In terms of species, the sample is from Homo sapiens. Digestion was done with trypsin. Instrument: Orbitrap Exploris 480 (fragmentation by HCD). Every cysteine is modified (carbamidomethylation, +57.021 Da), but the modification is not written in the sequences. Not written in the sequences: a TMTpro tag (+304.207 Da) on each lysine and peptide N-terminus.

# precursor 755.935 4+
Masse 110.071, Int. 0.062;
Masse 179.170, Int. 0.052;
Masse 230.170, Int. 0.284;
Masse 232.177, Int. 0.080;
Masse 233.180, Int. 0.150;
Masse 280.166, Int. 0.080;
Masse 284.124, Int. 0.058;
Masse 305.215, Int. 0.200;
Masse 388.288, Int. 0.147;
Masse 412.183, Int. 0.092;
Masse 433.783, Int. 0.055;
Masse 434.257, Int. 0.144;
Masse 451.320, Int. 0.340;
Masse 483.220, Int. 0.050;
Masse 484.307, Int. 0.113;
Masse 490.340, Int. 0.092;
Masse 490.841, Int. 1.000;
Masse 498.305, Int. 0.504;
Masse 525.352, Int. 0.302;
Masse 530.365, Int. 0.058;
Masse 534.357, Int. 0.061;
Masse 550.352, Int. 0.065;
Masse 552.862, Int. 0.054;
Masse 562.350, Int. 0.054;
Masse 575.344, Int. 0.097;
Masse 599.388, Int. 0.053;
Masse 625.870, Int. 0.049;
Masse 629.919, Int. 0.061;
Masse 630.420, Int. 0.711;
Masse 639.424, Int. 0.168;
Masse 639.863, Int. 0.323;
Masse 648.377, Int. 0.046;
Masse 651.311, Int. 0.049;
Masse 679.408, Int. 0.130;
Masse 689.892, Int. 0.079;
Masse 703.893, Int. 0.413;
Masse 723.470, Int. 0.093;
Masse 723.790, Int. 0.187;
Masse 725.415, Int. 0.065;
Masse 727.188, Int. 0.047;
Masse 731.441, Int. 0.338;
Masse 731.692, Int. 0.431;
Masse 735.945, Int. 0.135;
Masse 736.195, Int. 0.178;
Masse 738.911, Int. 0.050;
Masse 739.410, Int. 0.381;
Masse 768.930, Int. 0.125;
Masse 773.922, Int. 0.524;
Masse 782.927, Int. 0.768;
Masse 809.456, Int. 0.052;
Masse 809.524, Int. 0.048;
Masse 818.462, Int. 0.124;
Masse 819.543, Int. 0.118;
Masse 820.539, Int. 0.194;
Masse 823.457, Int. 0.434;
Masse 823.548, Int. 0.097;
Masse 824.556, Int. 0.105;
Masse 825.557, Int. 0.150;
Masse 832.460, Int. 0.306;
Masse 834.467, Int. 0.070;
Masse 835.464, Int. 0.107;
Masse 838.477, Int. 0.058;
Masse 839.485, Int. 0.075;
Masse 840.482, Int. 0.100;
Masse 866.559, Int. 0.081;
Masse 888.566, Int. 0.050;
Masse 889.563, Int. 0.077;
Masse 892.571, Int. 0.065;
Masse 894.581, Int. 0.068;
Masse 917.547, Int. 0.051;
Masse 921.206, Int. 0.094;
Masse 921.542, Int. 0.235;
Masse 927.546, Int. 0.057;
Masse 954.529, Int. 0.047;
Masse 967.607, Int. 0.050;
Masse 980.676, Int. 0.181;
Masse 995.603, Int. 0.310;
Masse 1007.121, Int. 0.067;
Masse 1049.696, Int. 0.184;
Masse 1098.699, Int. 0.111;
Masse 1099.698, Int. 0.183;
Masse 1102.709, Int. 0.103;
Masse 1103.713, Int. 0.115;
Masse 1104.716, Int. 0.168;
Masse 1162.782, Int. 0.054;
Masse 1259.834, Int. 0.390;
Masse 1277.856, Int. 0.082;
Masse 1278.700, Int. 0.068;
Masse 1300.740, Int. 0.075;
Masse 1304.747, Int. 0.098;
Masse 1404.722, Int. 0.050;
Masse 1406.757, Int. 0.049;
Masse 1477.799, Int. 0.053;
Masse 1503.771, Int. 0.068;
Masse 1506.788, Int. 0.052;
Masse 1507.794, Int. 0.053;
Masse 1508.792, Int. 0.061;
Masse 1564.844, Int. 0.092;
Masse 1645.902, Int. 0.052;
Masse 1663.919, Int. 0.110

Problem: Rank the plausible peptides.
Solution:
* EKEPGEQASVPLS(+79.97)PKK, 0.99

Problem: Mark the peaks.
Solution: 284.124 = internal-EPG; 305.215 = whole tag; 412.183 = internal-PGEQ; 433.783 = b2 2+; 434.257 = b1; 451.320 = y1; 483.220 = internal-PGEQA; 490.841 = y3 2+; 498.305 = b3 2+; 525.352 = y4-H3PO4 2+; 530.365 = internal-PK; 534.357 = internal-KE-CO; 562.350 = internal-KE; 575.344 = b5 2+; 630.420 = y6-H3PO4 2+; 639.863 = b6 2+; 679.408 = y6 2+; 703.893 = b7 2+; 723.470 = y8-H3PO4 2+; 731.441 = parent-H3PO4 4+; 731.692 = parent-H3PO4 4+ M+1; 739.410 = b8 2+; 773.922 = b9-H2O 2+; 782.927 = b9 2+; 823.457 = b10-H2O 2+; 832.460 = b10 2+; 866.559 = b2; 967.607 = a3; 980.676 = y3; 995.603 = b3; 1049.696 = y4-H3PO4; 1162.782 = y5-H3PO4; 1259.834 = y6-H3PO4; 1564.844 = b9; 1645.902 = b10-H2O; 1663.919 = b10

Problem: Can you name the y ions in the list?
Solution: y1, y3 and y6.

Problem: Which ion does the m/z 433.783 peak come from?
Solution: m/z 433.783 is due to b2 2+, that is, the first 2 residues (EK), charge 2+.

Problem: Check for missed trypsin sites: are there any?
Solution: Missed after K2 and K15; count 2.

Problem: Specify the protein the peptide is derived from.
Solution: Huntingtin (HTT, P42858), residues 1187 to 1202.